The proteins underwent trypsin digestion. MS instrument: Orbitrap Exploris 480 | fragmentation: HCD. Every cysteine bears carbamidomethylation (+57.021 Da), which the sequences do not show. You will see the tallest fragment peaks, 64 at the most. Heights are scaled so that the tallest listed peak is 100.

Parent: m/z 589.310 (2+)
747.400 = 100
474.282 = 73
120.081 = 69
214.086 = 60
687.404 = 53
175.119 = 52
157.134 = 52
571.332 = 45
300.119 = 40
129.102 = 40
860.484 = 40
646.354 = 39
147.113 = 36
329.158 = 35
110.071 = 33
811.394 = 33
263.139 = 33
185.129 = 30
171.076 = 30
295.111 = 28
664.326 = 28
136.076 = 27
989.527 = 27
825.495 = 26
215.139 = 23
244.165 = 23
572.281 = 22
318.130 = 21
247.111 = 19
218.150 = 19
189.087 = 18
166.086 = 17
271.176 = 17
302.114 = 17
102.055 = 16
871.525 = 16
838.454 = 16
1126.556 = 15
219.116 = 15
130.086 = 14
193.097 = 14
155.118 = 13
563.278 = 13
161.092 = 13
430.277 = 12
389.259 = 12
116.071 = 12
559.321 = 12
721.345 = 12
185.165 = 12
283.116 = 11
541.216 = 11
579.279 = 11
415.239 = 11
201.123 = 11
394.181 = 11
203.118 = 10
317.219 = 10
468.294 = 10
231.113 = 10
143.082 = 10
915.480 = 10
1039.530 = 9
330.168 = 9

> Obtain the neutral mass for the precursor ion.
Neutral mass: 1176.605 Da; formula: (m/z − 1.00728) × 2.

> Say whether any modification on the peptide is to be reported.
The answer is no.

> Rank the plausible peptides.
1. STEITSEAALR: 90%

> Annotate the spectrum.
mz,ion
102.055,immonium E
161.092,a2
171.076,b2-H2O
175.119,y1
189.087,b2
271.176,y2-NH3
300.119,b3-H2O
318.130,b3
430.277,y4
559.321,y5
646.354,y6
747.400,y7
860.484,y8
989.527,y9
Probably mixed in: FM[Oxidation]VM[Oxidation]VSSNGGQQHIAK/3 at m/z 589.28, with y1 147.113, y2 218.150, b2 295.111, b3 394.181, y4 468.294, b4 541.216, y8 838.454, y10 1039.530, y11 1126.556